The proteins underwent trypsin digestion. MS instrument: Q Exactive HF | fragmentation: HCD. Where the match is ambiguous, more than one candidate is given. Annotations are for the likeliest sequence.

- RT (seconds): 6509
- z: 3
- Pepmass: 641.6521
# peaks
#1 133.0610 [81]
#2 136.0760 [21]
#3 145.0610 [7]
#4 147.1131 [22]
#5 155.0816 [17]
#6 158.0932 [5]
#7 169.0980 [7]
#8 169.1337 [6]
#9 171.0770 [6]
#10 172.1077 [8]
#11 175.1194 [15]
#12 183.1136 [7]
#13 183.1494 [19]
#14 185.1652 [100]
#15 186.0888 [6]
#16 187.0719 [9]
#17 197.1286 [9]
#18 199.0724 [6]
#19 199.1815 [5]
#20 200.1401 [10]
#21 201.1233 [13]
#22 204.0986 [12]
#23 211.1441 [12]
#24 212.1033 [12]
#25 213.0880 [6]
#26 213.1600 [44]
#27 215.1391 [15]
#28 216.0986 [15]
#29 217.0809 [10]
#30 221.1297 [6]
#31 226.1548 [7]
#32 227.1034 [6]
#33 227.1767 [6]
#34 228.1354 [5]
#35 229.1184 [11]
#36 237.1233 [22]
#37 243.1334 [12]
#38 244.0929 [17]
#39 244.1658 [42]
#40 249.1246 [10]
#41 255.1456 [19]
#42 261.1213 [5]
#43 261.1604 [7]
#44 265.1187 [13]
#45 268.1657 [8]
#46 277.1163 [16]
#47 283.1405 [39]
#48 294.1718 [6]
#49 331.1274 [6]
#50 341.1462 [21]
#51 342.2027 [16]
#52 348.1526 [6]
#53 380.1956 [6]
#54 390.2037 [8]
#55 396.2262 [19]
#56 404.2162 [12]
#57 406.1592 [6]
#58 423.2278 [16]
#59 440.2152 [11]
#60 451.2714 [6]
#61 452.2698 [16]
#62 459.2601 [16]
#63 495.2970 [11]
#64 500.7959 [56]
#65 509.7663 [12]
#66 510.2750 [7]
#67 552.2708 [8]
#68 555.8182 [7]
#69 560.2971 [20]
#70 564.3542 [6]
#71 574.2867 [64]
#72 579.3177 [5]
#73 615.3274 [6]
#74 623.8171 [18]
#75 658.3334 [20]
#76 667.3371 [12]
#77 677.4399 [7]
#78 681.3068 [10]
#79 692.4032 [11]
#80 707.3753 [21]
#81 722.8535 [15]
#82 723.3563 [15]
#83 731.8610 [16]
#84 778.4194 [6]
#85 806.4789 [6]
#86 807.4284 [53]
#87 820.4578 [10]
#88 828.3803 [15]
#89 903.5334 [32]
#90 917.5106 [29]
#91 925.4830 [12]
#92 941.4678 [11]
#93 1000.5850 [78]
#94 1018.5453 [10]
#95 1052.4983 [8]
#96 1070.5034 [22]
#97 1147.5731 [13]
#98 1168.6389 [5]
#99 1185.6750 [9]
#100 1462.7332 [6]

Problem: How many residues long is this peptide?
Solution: Number of residues: 17.

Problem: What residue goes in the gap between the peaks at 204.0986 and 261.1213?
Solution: Gap: 57.0227 | Match: glycine (G) | Residue mass: 57.0215

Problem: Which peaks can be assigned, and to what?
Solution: 133.0610: y1 | 204.0986: y2 | 261.1213: y3 | 348.1526: y4 | 294.1718: b2 | 579.3177: b4 | 692.4032: b5 | 807.4284: b6 | 404.2162: b6 2+ | 509.7663: b8 2+ | 1147.5731: b9 | 574.2867: b9 2+ | 623.8171: b10 2+ | 667.3371: b11 2+ | 731.8610: b12 2+ | 186.0888: y2-H2O | 187.0719: y2-NH3 | 244.0929: y3-NH3 | 331.1274: y4-NH3 | 658.3334: b11-H2O 2+ | 722.8535: b12-H2O 2+ | 723.3563: b12-NH3 2+ | 216.0986: int SGA | 341.1462: int PNE | 440.2152: int LDPN

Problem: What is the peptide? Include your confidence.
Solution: HRVWLDPNEVSEISGAN, 99%

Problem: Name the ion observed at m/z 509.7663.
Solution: At m/z 509.7663: b8 2+, corresponding to the first 8 residues (HRVWLDPN), charge 2+.

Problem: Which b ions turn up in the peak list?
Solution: b2, b4, b5, b6, b8, b9, b10, b11 and b12.